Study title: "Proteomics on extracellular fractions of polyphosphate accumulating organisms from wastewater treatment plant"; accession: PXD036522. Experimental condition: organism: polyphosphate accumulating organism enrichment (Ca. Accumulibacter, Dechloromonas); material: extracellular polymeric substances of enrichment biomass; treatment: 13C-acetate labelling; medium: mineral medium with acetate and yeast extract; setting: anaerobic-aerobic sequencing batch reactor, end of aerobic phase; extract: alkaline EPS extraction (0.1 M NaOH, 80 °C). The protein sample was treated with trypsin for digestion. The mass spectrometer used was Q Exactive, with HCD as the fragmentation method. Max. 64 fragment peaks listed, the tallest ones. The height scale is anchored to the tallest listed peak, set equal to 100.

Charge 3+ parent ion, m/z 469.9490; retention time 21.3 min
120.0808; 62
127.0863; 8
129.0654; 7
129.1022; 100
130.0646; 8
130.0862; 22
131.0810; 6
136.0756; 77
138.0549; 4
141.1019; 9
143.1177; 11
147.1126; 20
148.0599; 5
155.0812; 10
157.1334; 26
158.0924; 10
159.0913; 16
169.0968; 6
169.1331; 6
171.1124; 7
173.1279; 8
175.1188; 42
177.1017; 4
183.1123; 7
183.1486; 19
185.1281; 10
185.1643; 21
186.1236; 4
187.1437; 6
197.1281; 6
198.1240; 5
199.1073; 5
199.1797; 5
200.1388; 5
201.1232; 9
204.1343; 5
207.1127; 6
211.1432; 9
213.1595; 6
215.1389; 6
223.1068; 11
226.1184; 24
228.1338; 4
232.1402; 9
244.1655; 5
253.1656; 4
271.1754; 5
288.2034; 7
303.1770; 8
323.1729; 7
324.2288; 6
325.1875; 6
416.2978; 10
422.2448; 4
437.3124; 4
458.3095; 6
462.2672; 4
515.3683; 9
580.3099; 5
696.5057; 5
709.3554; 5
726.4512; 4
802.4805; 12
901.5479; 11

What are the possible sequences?
IAPPQVSAEVLRK (prob. 0.99)

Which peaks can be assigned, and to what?
y1-H2O 129.1022
y1-NH3 130.0862
y1 147.1126
a2 157.1334
b2 185.1281
y3-NH3²⁺ 200.1388
y3 416.2978
y4 515.3683
y7 802.4805
y8 901.5479

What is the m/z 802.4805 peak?
The peak at m/z 802.4805 comes from y7, that is, the last 7 residues (SAEVLRK), charge 1+.

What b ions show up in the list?
b2.